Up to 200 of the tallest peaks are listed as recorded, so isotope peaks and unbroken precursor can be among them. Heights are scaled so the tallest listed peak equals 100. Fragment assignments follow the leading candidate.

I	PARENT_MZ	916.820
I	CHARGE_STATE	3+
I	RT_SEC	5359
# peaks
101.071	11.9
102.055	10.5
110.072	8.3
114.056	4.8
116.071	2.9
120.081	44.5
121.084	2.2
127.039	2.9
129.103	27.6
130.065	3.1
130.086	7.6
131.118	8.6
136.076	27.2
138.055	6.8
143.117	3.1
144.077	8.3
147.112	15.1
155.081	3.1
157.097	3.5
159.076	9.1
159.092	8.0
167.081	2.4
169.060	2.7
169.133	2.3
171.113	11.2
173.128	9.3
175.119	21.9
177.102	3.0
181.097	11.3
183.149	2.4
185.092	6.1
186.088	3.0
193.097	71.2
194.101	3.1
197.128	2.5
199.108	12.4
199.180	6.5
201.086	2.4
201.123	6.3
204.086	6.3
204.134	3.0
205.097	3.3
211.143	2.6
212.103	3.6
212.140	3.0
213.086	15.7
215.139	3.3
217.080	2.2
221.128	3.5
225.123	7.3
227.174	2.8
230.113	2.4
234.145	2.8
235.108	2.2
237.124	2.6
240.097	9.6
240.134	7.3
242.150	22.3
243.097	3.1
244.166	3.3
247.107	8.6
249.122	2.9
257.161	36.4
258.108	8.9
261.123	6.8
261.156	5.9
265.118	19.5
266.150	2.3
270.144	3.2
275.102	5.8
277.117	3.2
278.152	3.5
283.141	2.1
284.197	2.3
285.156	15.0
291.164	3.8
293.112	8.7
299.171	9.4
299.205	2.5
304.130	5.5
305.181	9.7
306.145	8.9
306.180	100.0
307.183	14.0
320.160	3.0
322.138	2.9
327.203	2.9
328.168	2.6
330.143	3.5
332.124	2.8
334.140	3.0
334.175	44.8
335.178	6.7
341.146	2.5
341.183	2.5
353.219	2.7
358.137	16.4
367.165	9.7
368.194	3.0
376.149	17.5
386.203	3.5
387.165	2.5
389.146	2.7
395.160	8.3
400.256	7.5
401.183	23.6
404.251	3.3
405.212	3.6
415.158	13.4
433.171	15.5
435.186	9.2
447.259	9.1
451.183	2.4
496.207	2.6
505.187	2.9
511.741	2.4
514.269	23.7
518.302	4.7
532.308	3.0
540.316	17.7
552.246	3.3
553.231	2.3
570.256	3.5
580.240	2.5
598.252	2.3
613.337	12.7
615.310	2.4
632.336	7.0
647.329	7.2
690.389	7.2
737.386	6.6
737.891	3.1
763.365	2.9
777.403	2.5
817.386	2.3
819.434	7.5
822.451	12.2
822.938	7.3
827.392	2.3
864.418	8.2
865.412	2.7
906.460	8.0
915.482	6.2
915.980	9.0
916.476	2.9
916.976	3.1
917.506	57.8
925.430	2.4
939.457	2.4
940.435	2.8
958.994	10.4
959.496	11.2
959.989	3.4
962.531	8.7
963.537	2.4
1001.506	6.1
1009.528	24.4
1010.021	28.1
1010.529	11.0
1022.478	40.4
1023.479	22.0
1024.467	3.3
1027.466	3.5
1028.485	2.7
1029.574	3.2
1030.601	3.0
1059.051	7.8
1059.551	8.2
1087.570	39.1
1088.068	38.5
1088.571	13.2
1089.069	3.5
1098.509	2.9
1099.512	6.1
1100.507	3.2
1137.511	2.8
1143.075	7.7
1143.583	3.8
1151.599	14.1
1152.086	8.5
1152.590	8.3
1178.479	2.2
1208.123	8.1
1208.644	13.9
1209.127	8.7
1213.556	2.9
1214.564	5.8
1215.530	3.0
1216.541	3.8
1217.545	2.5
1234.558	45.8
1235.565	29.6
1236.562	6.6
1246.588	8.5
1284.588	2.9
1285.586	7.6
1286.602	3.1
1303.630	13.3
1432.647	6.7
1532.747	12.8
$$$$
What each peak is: y1 (175.119) | y6 (690.389) | y9 (1029.574) | y13^2 (737.386) | y15^2 (822.451) | y17^2 (958.994) | y18^2 (1009.528) | y19^2 (1059.051) | y20^2 (1087.570) | y21^2 (1151.599) | y22^2 (1208.123) | b2 (334.175) | b3 (447.259) | b5 (632.336) | y2-NH3 (257.161) | y21-NH3^2 (1143.075) | b5-NH3 (615.310) | a1 (193.097) | a2 (306.180) | int. QGV (285.156) | int. LQG (299.171) | int. GVY (320.160) | int. QGVT (386.203) | imm. Q (101.071) | imm. Y (136.076) | imm. W (159.092) | a1 13C (194.101) | a2 13C (307.183) | b2 13C (335.178) | y13^2 13C (737.891) | y17^2 13C (959.496) | y18^2 13C (1010.021) | y18^2 13C2 (1010.529) | y19^2 13C (1059.551) | y20^2 13C (1088.068) | y20^2 13C2 (1088.571) | y20^2 13C3 (1089.069) | y21-NH3^2 13C (1143.583)
Best hit: (+57.02)-YILQGVTSWGLGC(+57.02)ARPNKPGVYVR [35%]

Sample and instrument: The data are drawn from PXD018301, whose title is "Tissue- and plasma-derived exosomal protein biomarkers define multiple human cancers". The study covers Homo sapiens and Mus musculus. Sample details: strain: Pan02 (pancreatic cancer cell line); material: exosomes from cell culture supernatant; extract: sequential ultracentrifugation, tryptic digest. Peptides were produced with trypsin as the protease. Fragmentation = HCD.